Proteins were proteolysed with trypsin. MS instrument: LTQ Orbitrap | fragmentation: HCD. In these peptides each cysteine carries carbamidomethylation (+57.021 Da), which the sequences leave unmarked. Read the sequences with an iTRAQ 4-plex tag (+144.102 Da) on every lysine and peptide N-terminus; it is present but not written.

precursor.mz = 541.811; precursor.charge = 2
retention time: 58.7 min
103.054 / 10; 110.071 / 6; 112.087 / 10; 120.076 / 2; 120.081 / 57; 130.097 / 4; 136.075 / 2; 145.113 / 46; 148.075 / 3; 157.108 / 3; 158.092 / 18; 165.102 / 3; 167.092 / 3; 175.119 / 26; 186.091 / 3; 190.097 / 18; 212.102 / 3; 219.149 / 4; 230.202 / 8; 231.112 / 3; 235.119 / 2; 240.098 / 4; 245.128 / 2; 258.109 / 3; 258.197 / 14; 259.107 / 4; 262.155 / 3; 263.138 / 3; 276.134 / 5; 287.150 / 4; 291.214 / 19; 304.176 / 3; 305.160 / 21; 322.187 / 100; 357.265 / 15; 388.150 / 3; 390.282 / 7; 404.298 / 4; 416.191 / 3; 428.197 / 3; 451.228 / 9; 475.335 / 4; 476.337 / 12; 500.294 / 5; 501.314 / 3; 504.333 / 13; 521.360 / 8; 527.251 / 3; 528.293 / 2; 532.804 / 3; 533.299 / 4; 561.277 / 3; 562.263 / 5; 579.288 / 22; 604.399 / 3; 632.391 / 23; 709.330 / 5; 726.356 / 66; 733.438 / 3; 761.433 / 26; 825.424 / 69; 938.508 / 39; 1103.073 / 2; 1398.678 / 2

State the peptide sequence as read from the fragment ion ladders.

With m/z 541.811 and charge 2+, the precursor has a neutral mass of 1081.607 Da.

y ions in order from the C-terminus, measured from water plus a proton (19.018):
y1 175.119: +156.101 = R
y2 322.187: +147.068 = F
y3 451.228: +129.041 = E
y4 579.288: +128.060 = Q
y5 726.356: +147.068 = F
y6 825.424: +99.068 = V
MH+ exceeds the last y ion by 257.19, corresponding to L/I with the terminal +144.10

b series (read from the N-terminus; start 1.007, a proton):
b1 258.197: +257.190 = L/I with the terminal +144.10
b2 357.265: +99.068 = V
b3 504.333: +147.068 = F
b4 632.391: +128.058 = Q
b5 761.433: +129.042 = E
From the last b ion to the whole peptide (MH+ - H2O): 303.17 = possibly F + R (order not shown)

Matched to IVFQEFR, 1081.604 Da calc. Note that the steps do not separate L from I.

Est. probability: 99%
What each peak is:
  112.087 R-17 immonium
  120.081 F immonium
  157.108 y1-18
  158.092 y1-17
  175.119 y1
  230.202 a1
  240.098 QE-18 internal
  258.109 QE internal
  258.197 b1
  276.134 FQ internal
  304.176 y2-18
  305.160 y2-17
  322.187 y2
  357.265 b2
  451.228 y3
  476.337 a3
  504.333 b3
  532.804 parent-18^2
  533.299 parent-17^2
  561.277 y4-18
  562.263 y4-17
  579.288 y4
  632.391 b4
  709.330 y5-17
  726.356 y5
  733.438 a5
  761.433 b5
  825.424 y6